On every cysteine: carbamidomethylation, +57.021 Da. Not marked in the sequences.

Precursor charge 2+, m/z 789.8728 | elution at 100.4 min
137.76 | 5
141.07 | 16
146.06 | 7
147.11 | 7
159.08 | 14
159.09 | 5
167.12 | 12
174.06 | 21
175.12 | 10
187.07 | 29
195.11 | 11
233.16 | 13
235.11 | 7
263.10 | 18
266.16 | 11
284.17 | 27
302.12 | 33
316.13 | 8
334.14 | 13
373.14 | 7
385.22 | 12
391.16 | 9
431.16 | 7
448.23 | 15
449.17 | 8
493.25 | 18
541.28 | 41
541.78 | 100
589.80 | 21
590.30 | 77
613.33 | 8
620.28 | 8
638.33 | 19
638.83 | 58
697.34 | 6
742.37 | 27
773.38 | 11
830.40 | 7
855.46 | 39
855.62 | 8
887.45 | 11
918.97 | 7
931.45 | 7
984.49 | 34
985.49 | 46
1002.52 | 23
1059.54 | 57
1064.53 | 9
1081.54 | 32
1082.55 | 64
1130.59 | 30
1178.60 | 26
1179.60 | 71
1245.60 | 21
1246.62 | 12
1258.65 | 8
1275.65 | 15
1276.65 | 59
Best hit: GEFDAGFIEDLTHK
Conf.: 99%
Also possible: none
Chemical formula: C71H103N17O24
Calculated mass: 1577.7362 Da
Matched intensity: 32%
Bond coverage: 11 of 13
Protein: Centrosomal protein CCDC61 (CCDC61, Q9Y6R9)
Protein positions: 44-57
Protein's organism: Homo sapiens
Order not fixed by the main ion series: G1-E2, D10-L11
Assigned peaks: 147.11 (y1+), 159.08 (a2+), 187.07 (b2+), 266.16 (y2-H2O+), 284.17 (y2+), 316.13 (b3-H2O+), 334.14 (b3+), 385.22 (y3+), 391.16 (int FDAG), 431.16 (b4-H2O+), 449.17 (b4+), 493.25 (y8-NH3++), 613.33 (y5+), 742.37 (y6+), 855.46 (y7+), 985.49 (y8-NH3+), 1002.52 (y8+), 1059.54 (y9+), 1130.59 (y10+), 1245.60 (y11+)

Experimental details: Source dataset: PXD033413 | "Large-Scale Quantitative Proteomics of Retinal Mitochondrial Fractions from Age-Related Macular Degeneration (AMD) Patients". The sample was sourced from Homo sapiens. The sample: material: retinal pigment epithelium, organelle-enriched fraction; clinical group: no AMD (Minnesota Grading System stage 1). Protease for the digest: trypsin. What were the spectra measured on? Orbitrap Fusion Lumos.